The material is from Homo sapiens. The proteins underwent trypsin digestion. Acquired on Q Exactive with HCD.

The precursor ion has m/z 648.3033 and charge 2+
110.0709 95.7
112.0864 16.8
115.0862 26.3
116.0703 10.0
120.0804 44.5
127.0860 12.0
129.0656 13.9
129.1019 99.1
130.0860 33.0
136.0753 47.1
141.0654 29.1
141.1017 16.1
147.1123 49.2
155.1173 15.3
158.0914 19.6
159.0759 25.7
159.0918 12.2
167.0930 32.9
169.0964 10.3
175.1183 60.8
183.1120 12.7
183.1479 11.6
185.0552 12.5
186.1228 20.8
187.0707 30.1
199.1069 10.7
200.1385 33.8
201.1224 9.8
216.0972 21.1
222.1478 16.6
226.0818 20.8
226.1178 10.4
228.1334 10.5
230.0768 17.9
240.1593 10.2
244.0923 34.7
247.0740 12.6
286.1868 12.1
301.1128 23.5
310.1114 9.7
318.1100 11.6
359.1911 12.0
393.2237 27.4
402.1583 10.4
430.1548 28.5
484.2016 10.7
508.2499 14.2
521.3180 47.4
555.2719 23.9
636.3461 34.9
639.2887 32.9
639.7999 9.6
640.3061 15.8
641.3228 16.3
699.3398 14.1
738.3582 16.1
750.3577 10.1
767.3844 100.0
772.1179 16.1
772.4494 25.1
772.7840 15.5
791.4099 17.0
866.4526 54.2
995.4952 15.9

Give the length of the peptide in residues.
11 residues in total.

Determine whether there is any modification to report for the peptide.
No.

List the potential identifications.
ADNEVMDAFRK, probability 99%

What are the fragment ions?
ion	m/z
y6	767.38
y1-H2O	129.10
y7	866.45
y1	147.11
y4	521.32
F immonium	120.08
y5	636.35
y1-NH3	130.09
b2	187.07
b4	430.15
a2	159.08
y9++	555.27
b3	301.11
R-NH3 immonium	112.09
y8	995.50
y2-NH3	286.19
internal MDA	318.11
a4	402.16
y6-NH3	750.36

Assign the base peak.
mz=767.3844; ion=y6; description=the last 6 residues (MDAFRK), charge 1+

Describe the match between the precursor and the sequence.
Since the calculated m/z is 648.3061, the error works out to -4.3 ppm.

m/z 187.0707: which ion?
Peak at m/z 187.0707, assigned b2: the first 2 residues (AD), charge 1+.